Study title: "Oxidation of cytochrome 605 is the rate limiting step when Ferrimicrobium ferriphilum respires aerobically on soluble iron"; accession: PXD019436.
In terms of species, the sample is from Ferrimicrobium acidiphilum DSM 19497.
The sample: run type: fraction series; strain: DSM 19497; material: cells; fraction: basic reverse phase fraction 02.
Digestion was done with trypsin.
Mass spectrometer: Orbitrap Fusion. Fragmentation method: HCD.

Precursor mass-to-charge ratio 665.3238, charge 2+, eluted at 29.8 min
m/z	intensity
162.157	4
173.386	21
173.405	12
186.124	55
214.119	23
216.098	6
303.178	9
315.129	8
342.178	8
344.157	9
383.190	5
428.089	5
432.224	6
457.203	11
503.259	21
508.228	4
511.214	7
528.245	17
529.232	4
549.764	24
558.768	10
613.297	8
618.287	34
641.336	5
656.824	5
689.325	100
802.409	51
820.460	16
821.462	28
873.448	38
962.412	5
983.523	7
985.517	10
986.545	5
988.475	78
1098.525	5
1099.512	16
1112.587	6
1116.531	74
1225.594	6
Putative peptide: NVQDAIADAEQR (prob. 99%)
PTMs: none
Theoretical neutral mass: 1328.6321 Da
Precursor mass error: +0.7 ppm
Bonds covered: 9 of 11
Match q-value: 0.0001
From protein: Keratin, type II cytoskeletal 2 epidermal (KRT2, P35908)
Position in protein: 419-430
Neutral mass: 1328.633 Da
Order not shown by the fragments: N1-V2, Q11-R12
Peak assignments: 303.178: y2; 432.224: y3; 503.259: y4; 618.287: y5; 689.325: y6; 802.409: y7; 873.448: y8; 988.475: y9; 1116.531: y10; 558.768: y10(2+); 214.119: b2; 342.178: b3; 457.203: b4; 528.245: b5; 641.336: b6; 1098.525: y10-18; 1099.512: y10-17; 549.764: y10-18(2+); 511.214: b5-17; 186.124: a2; 315.129: int. QDA